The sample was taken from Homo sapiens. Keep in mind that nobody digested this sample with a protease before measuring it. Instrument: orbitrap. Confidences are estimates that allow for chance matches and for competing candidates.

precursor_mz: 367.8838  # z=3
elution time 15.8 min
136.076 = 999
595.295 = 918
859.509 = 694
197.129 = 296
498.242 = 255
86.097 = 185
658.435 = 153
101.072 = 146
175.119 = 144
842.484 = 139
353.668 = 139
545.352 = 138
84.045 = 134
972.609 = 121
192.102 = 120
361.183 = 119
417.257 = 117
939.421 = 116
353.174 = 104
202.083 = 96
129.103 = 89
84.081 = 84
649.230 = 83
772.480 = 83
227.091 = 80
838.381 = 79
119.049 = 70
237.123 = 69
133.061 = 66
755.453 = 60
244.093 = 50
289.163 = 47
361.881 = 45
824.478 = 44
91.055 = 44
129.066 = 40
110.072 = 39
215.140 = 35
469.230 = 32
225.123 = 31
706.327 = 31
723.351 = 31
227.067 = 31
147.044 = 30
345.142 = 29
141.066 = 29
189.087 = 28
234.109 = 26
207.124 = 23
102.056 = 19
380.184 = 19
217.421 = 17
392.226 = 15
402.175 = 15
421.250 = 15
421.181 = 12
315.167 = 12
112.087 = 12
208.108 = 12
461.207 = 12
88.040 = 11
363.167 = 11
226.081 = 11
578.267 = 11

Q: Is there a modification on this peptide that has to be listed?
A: No, there is none to report.

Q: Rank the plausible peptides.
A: ELSNLKKNR
ID confidence: 0.99
Next best: nothing close

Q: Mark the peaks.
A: 175.119 y1 +R, 289.163 y2 +N, 417.257 y3 +K, 545.352 y4 +K, 658.435 y5 +L, 772.480 y6 +N, 859.509 y7 +S, 755.453 y6-NH3, 842.484 y7-NH3, 421.250 y7-H2O^2, 225.123 b2-H2O, 102.056 a1, 215.140 a2, 361.881 precursor-H2O^3, 315.167 internal LSN, 84.045 E-H2O immonium, 84.081 K-NH3 immonium, 86.097 L/I immonium, 112.087 R-NH3 immonium
Probable second peptide in the scan: YTDQPHADR, 3+, precursor 368.17. Ions: 361.183 y3, 498.242 y4, 595.295 y5, 723.351 y6, 838.381 y7